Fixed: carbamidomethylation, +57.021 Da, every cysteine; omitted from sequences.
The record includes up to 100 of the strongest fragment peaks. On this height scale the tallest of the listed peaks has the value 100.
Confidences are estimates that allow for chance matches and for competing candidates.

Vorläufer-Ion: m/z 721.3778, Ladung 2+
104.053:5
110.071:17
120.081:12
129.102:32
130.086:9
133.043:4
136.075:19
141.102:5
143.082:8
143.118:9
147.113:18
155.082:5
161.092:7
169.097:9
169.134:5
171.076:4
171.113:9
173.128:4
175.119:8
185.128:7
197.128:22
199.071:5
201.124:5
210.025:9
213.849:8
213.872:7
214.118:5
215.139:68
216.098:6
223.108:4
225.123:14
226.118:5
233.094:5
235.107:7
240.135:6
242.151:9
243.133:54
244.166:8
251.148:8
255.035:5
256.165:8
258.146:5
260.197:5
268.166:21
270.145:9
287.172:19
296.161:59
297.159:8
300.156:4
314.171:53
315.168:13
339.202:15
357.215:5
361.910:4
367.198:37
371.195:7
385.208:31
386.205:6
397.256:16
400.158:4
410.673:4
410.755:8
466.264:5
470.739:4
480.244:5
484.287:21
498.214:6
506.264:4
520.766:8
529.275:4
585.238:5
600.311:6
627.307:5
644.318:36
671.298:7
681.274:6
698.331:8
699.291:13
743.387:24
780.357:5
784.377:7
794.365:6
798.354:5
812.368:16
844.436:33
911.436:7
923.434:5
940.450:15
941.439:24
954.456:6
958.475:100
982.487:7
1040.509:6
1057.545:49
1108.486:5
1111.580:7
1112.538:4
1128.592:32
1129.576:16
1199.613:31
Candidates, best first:
- ELAAVNTVCSHIK: 0.99
Mods: only the fixed ones; Elemental formula: C61H104N18O20S; Monoisotopic mass: 1440.7395 Da; Share of listed intensity explained: 68%; Cleavages seen: 10 of 12; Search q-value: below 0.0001; Observed mass: 1440.741 Da
Assignments: 147.113 = y1 +K; 260.197 = y2 +I; 397.256 = y3 +H; 484.287 = y4 +S; 644.318 = y5 +C; 743.387 = y6 +V; 844.436 = y7 +T; 1057.545 = y9 +VN; 529.275 = y9^2; 1128.592 = y10 +A; 1199.613 = y11 +A; 600.311 = y11^2; 243.133 = b2 +EL; 314.171 = b3 +A; 385.208 = b4 +A; 958.475 = b9; 129.102 = y1-18; 130.086 = y1-17; 470.739 = y8-18^2; 520.766 = y9-17^2; 225.123 = b2-18; 296.161 = b3-18; 367.198 = b4-18; 466.264 = b5-18; 940.450 = b9-18; 941.439 = b9-17; 215.139 = a2; 357.215 = a4; 143.082 = AA internal; 143.118 = AV-28 internal; 171.113 = AV internal; 173.128 = TV-28 internal; 185.128 = LA internal; 201.124 = TV internal; 214.118 = VN internal; 216.098 = NT internal; 242.151 = AAV internal; 251.148 = HI internal; 256.165 = LAA internal; 315.168 = VNT internal; 386.205 = AVNT internal; 498.214 = CSHI internal; 110.071 = immonium H; 133.043 = immonium C(cam)

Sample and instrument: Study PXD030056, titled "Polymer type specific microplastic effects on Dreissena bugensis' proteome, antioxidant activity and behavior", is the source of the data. Sample species: Dreissena rostriformis bugensis. The sample: material: digestive gland. Proteins were digested with trypsin. For these measurements the instrument was Q Exactive HF-X.